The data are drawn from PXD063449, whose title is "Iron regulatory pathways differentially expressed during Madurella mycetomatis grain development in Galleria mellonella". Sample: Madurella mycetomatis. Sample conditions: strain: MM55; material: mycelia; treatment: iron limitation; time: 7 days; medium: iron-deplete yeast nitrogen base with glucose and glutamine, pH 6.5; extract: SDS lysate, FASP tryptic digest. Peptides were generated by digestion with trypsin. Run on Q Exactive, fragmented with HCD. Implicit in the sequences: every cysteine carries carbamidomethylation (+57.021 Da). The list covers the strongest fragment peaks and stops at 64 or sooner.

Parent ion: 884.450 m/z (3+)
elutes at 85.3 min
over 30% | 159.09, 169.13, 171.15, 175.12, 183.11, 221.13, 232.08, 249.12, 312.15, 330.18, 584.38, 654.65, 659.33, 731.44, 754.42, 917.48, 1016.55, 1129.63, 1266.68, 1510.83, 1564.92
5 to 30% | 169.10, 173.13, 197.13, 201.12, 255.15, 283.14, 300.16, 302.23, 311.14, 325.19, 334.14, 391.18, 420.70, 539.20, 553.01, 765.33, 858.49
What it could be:
#1 VTFYDPVDGFPFHLVYGQTPVPR [high, 90%]
Mods: none; Molecular formula: C128H179N29O33; Calculated monoisotopic mass: 2650.3220 Da; Matched intensity: 57%; Bonds covered: 8 of 22; Protein: Metapyrocatechase 2 (MMYC01_207013, A0A175VVM0); Position in protein: 114-136; Order not shown by the fragments: V1-T2, F3-F10, P11-F12, G17-P22
Fragment assignments: 169.13: internal PV-CO; 173.13: a2; 175.12: y1; 183.11: b2-H2O; 197.13: internal PV; 201.12: b2; 221.13: internal TF-CO; 249.12: internal TF; 255.15: y2-NH3; 283.14: internal FY-CO; 311.14: internal FY; 312.15: internal DPV; 330.18: b3-H2O; 754.42: y7; 917.48: y8; 1016.55: y9; 1129.63: y10; 1266.68: y11; 1510.83: y13